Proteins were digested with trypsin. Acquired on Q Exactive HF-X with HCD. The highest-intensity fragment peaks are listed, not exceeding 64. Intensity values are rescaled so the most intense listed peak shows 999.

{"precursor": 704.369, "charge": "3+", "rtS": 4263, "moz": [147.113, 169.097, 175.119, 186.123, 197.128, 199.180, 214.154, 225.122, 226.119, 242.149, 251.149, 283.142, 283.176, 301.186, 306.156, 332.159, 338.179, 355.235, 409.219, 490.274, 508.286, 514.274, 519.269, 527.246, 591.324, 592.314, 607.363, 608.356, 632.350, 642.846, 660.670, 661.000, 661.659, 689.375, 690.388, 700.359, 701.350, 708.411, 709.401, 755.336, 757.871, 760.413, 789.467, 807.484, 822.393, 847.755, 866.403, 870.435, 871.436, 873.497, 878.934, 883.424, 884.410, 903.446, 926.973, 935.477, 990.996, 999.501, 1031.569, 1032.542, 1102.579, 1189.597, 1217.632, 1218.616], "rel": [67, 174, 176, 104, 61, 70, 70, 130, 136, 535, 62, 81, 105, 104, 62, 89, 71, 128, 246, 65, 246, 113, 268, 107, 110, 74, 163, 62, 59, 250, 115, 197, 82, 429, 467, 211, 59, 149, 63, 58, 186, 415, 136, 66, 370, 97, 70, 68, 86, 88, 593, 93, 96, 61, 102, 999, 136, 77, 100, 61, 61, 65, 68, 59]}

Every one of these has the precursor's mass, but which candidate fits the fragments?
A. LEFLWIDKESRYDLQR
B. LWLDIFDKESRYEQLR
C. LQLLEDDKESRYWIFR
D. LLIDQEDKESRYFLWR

Candidate C, LQLLEDDKESRYWIFR.

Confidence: 0.99
Explained peaks: 175.12: y1; 514.27: y7²⁺; 642.85: y9²⁺; 700.36: y10²⁺; 757.87: y11²⁺; 822.39: y12²⁺; 878.93: y13²⁺; 935.48: y14²⁺; 999.50: y15²⁺; 242.15: b2; 355.24: b3; 991.00: y15-NH3²⁺; 225.12: b2-NH3; 214.15: a2